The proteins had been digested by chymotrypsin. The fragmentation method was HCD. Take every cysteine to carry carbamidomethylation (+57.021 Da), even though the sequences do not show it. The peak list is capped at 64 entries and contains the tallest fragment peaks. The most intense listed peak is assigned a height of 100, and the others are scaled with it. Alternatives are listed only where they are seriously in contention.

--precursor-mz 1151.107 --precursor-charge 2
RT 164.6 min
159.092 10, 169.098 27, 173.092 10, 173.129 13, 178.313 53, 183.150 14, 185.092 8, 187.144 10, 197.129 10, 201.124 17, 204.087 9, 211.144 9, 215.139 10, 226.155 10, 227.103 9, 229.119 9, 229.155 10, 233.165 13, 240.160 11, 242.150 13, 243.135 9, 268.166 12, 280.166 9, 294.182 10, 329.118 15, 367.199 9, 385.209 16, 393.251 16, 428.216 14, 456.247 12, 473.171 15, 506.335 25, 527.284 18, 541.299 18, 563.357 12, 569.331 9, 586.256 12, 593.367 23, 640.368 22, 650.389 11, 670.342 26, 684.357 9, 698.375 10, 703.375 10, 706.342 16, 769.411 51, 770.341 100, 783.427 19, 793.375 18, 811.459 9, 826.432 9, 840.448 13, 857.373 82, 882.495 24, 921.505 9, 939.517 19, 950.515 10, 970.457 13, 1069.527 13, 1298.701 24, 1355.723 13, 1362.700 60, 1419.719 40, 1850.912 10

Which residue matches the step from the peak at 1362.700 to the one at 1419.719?
The spacing comes out at 57.019. That corresponds to glycine (G), residue mass 57.021.

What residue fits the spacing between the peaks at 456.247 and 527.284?
The interval measures 71.037 and matches alanine (A), residue mass 71.037.

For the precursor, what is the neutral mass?
It comes to 2300.199 Da, via (m/z − 1.00728) × 2.

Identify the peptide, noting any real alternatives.
AAVVDALELGPPVVISPSLSGM[+15.9949]Y
Reliability: firm
Lower-ranked matches: n/a

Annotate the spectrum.
y_7 at 770.34, y_8 at 857.37, y_13 at 1362.70, b_8 at 769.41, y_14 at 1419.72, internal PPVVI at 506.34, y_13-CH4SO at 1298.70, b_9 at 882.50, internal PPVVIS at 593.37, b_7 at 640.37, b_10 at 939.52, y_8-CH4SO at 793.38, b_6 at 527.28, internal IS at 201.12, internal AVVD at 385.21, internal PPVV at 393.25, y_7-CH4SO at 706.34, y_2 at 329.12, y_4 at 473.17, b_3 at 242.15, internal IS-CO at 173.13, y_10 at 1069.53, y_9 at 970.46, y_14-CH4SO at 1355.72, internal LGP at 268.17, y_5 at 586.26, b_5 at 456.25, internal PPV at 294.18, internal PV at 197.13, internal LE-CO at 215.14, internal LE at 243.14, b_10-H2O at 921.51, internal SP at 185.09

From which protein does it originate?
Putative protein-lysine deacylase ABHD14B (ABHD14B, Q96IU4), residues 94 to 116.

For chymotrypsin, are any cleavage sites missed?
3 in total, after L7, L9 and L19.